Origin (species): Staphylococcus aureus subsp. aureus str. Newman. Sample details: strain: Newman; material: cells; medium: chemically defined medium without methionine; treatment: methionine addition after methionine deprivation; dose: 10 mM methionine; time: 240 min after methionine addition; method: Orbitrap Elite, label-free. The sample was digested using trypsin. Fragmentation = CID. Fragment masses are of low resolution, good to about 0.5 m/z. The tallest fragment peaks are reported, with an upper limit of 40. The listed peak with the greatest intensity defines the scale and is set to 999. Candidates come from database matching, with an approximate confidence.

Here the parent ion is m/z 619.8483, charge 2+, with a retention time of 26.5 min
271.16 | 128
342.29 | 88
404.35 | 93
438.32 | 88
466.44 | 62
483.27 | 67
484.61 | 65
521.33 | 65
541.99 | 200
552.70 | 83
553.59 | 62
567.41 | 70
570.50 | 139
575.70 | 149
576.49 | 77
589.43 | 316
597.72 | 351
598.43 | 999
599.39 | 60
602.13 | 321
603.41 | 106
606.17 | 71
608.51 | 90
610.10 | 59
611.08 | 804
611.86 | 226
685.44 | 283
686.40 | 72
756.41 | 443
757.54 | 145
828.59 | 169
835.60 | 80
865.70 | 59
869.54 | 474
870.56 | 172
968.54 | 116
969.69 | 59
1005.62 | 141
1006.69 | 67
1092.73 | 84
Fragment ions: 404.35 [y4], 598.43 [y5 +H[+57.0215]], 685.44 [y6 +S], 756.41 [y7 +A], 869.54 [y8 +L], 968.54 [y9 +V], 541.99 [y10^2 +N], 570.50 [y11^2 +G], 271.16 [b3 +VGN], 483.27 [b5 +VL], 835.60 [b8 +ASH[+57.0215]], 1005.62 [b10 +GL], 1092.73 [b11 +S], 466.44 [b5-17], 342.29 [a4], 611.08 [precursor-18^2], 599.39 [y5 isotope], 686.40 [y6 isotope], 757.54 [y7 isotope], 870.56 [y8 isotope], 969.69 [y9 isotope], 1006.69 [b10 isotope]
ID: VGNVLASH[+57.0215]GLSK
Conf.: fair, 75%